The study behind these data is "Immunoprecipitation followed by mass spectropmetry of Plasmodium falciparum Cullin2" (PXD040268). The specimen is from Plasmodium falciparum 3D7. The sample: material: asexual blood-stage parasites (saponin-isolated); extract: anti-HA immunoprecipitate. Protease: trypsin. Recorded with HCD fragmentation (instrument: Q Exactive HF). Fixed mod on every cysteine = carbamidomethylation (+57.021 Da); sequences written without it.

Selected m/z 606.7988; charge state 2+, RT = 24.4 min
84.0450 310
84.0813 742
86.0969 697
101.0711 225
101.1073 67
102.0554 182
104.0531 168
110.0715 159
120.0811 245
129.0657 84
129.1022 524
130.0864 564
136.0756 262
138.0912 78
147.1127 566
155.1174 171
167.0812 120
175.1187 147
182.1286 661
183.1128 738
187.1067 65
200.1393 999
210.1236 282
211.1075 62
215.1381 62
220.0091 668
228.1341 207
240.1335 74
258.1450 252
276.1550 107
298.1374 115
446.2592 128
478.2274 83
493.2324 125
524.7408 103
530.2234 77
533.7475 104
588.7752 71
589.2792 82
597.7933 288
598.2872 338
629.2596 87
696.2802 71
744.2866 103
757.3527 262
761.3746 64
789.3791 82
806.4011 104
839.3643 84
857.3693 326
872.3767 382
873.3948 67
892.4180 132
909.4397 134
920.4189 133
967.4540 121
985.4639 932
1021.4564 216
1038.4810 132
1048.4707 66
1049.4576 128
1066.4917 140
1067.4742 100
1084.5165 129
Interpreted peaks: imm(E-18) = 84.0450 | imm(K-17) = 84.0813 | imm(L/I) = 86.0969 | a1 = 101.0711 | imm(K) = 101.1073 | imm(E) = 102.0554 | imm(M) = 104.0531 | y1-18 = 129.1022 | y1-17 = 130.0864 | y1 = 147.1127 | a2 = 200.1393 | b2-18 = 210.1236 | b2-17 = 211.1075 | LT internal = 215.1381 | b2 = 228.1341 | y2-18 = 258.1450 | y2 = 276.1550 | b4 = 478.2274 | y8^2 = 493.2324 | precursor-18^2 = 597.7933 | precursor-17^2 = 598.2872 | b7-17 = 789.3791 | b7 = 806.4011 | y7 = 872.3767 | b8-17 = 920.4189 | y8-18 = 967.4540 | y8 = 985.4639 | b9-18 = 1048.4707 | b9-17 = 1049.4576 | b9 = 1066.4917
Plausible peptides:
1) QVLDNLTMEK with a sodium ion in place of a proton (+21.982 Da); the site is not settled: fairly high, 90%
Protein match: Keratin, type I cytoskeletal 9 (KRT9, P35527)
Protein positions: 262-271